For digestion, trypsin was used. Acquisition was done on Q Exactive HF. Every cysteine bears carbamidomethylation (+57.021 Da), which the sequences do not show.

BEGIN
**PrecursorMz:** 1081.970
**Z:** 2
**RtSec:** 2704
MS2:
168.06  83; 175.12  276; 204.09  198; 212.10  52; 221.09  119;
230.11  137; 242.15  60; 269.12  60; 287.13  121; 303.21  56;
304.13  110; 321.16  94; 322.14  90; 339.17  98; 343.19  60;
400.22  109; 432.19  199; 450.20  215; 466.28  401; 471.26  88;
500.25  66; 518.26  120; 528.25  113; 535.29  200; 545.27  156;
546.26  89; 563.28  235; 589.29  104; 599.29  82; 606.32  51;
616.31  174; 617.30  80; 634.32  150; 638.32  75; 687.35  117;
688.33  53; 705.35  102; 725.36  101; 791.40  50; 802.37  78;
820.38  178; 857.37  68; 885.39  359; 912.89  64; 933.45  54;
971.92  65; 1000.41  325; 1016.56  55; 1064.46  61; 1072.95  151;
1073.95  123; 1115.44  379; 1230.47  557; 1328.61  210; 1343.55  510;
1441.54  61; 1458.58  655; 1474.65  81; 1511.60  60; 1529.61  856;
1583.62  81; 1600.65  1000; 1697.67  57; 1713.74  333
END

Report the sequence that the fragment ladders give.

The neutral mass calculated from the precursor m/z 1081.970 and charge 2+ is 2161.925 Da.

Starting from water plus a proton (19.018), the y series reads from the C-terminus:
y1 175.12: +156.10 = R
y2 303.21: +128.09 = K
y3 466.28: +163.07 = Y
y5 638.32: +172.04 = possibly D + G (order not shown)
y6 725.36: +87.04 = S
y7 885.39: +160.03 = C(+57.02)
y8 1000.41: +115.02 = D
y9 1115.44: +115.03 = D
y10 1230.47: +115.03 = D
y11 1343.55: +113.08 = L/I
y12 1458.58: +115.03 = D
y13 1529.61: +71.03 = A
y14 1600.65: +71.04 = A
y15 1713.74: +113.09 = L/I
The gap from the last y ion to the whole peptide (MH+) is 449.19, which corresponds to an unassigned stretch

Stepping through the b ions from the N-terminus, beginning from a proton (1.007):
b2 221.09: +220.08 = possibly G + Y (order not shown)
b3 322.14: +101.05 = T
b4 450.20: +128.06 = Q
b5 563.28: +113.08 = L/I
b6 634.32: +71.04 = A
b7 705.35: +71.03 = A
b8 820.38: +115.03 = D
b? 1697.67: +877.29 = an unassigned stretch
The whole peptide (MH+ - H2O) lies 447.25 above the last b ion, matching an unassigned stretch

Reading, N- to C-terminus: (220.08 Da)TQLAADLDDDCS(172.04 Da)YKR (unresolved stretches are given as masses). Any L could be I.

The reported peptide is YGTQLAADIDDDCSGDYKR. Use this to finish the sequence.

YG accounts for the 220.08 gap (calc. 220.085).
GD accounts for the 172.04 gap (calc. 172.048).
Total: 2161.922 Da calculated, 2161.925 Da from the precursor.

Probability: 0.99
Ions assigned: y(1) 175.12 | int. TQ-H2O 212.10 | b(2) 221.09 | int. TQ 230.11 | int. QL 242.15 | int. GTQ-H2O 269.12 | int. GTQ 287.13 | y(2) 303.21 | b(3)-H2O 304.13 | b(3) 322.14 | int. TQL 343.19 | int. GTQL 400.22 | b(4)-H2O 432.19 | b(4) 450.20 | y(3) 466.28 | a(5) 535.29 | b(5)-H2O 545.27 | b(5) 563.28 | b(6)-H2O 616.31 | b(6) 634.32 | y(5) 638.32 | b(7)-H2O 687.35 | b(7)-NH3 688.33 | b(7) 705.35 | y(6) 725.36 | b(8)-H2O 802.37 | b(8) 820.38 | y(15)++ 857.37 | y(7) 885.39 | y(16)-NH3++ 912.89 | y(17)++ 971.92 | y(8) 1000.41 | precursor-H2O++ 1072.95 | y(9) 1115.44 | y(10) 1230.47 | y(11) 1343.55 | y(12) 1458.58 | y(13)-H2O 1511.60 | y(13) 1529.61 | y(14)-NH3 1583.62 | y(14) 1600.65 | b(16) 1697.67 | y(15) 1713.74